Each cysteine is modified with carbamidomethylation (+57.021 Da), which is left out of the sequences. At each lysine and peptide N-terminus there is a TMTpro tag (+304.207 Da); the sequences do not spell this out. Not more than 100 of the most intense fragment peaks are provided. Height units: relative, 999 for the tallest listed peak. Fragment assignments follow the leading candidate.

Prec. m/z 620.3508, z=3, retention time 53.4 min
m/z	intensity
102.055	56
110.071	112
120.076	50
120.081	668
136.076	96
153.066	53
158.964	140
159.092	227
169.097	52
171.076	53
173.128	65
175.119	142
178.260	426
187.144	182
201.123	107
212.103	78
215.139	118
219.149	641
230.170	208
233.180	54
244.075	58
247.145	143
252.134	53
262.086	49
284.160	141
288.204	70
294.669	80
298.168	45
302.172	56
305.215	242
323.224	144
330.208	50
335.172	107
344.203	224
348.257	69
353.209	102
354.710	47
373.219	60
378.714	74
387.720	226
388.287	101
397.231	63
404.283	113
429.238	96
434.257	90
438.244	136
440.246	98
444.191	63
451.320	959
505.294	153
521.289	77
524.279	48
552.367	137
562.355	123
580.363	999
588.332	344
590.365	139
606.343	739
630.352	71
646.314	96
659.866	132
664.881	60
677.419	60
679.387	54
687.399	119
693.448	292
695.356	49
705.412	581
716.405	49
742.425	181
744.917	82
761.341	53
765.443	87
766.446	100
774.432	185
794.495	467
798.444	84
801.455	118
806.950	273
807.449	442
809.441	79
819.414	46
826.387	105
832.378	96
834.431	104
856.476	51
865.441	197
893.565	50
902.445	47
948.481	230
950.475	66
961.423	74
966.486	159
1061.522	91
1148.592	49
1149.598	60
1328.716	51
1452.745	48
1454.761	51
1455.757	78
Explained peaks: {"y1 +K": 451.320, "y2 +E": 580.363, "y3 +L": 693.448, "y4 +T": 794.495, "y5 +V": 893.565, "b1 +E": 434.257, "b2 +A": 505.294, "b3 +T": 606.343, "b4 +V": 705.412, "b5 +C": 865.441, "b6 +T": 966.486, "y2-H2O": 562.355, "b3-H2O": 588.332, "b4-H2O": 687.399, "b6-H2O": 948.481, "b8-H2O": 1148.592, "a4": 677.419, "TVT-H2O internal": 284.160, "TVT internal": 302.172, "imm. E": 102.055, "cleaved tag": 305.215, "b8-H2O iso1": 1149.598}
Top candidate: EATVCTVTLEK - very likely
Mods: only the fixed ones; Chemical formula: C68[13C]14H141N15[15N]4O26S; Precursor error: -3.3 ppm; Explained intensity: 40%; Backbone bonds with an ion: 10 of 10; Species: Mus musculus

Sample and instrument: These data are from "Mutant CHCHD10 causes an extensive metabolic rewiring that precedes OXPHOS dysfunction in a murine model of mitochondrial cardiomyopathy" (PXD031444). The sample is from Mus musculus. Recorded for this sample: material: heart. The proteins underwent trypsin digestion. Data were collected with HCD fragmentation on Orbitrap Fusion Lumos.